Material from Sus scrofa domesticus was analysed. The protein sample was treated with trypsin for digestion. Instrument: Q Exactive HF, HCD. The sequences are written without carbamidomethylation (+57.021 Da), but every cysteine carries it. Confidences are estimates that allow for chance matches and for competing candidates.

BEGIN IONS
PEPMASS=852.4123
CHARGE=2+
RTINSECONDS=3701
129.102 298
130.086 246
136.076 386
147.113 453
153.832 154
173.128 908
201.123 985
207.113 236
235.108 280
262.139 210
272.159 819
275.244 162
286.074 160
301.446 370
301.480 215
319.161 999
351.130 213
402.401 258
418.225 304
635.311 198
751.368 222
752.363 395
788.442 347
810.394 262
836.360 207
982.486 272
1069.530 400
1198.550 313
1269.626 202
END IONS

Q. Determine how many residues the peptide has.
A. Residue count: 16.

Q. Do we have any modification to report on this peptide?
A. No modifications to list.

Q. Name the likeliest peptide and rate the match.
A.
* SIAYAESHDQALVGDK	0.99

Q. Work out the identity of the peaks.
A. 129.102 -> y1-H2O, 130.086 -> y1-NH3, 136.076 -> Y immonium, 147.113 -> y1, 173.128 -> a2, 201.123 -> b2, 207.113 -> internal-AY-CO, 235.108 -> internal-AY, 262.139 -> y2, 272.159 -> b3, 319.161 -> y3, 418.225 -> y4, 635.311 -> b6, 752.363 -> y14^2, 982.486 -> y9, 1069.530 -> y10, 1198.550 -> y11, 1269.626 -> y12

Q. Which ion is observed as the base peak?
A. It is y3 at m/z 319.161: the last 3 residues (GDK), charge 1+.

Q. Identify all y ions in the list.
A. y1, y2, y3, y4, y9, y10, y11, y12 and y14.

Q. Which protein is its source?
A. 1,4-alpha-glucan-branching enzyme (GBE1, A0A4X1UK09), residues 473 to 488; the same sequence is also encoded elsewhere (other genes: 2).

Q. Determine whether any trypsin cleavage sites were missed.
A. None.